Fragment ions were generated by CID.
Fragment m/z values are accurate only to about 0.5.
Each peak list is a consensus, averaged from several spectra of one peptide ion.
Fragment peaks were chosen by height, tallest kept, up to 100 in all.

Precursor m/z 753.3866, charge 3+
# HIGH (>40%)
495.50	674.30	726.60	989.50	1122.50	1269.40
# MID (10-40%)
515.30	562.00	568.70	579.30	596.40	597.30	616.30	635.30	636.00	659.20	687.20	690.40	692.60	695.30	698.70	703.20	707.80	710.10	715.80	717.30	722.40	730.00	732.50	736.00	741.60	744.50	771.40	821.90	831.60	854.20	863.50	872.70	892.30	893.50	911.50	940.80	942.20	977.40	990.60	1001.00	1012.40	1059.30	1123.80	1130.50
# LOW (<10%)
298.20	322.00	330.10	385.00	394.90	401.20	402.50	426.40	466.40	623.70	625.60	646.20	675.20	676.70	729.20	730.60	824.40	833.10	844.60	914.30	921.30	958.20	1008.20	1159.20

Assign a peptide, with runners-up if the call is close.
QQLLIEEGPGGFPYITNPER - 99%

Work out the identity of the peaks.
- y3, 401.20
- y8²⁺, 495.50
- y4, 515.30
- b11²⁺, 562.00
- b5-NH3, 579.30
- b5, 596.40
- y5, 616.30
- y11²⁺, 625.60
- b12²⁺, 635.30
- y12²⁺, 674.30
- y13²⁺, 703.20
- y6, 729.20
- b15²⁺, 821.90
- b16-H2O²⁺, 863.50
- b16²⁺, 872.70
- y7, 892.30
- b8, 911.50
- y8, 989.50
- y8 M+1, 990.60
- b11, 1122.50
- b12, 1269.40

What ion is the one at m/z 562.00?
The identity of the m/z 562.00 peak is b11²⁺: the first 11 residues (QQLLIEEGPGG), charge 2+.

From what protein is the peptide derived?
Uncharacterized transporter C36.03c (SPBC36.03c, O59700), residues 56 to 75.

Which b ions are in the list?
b5, b8, b11, b12, b15 and b16.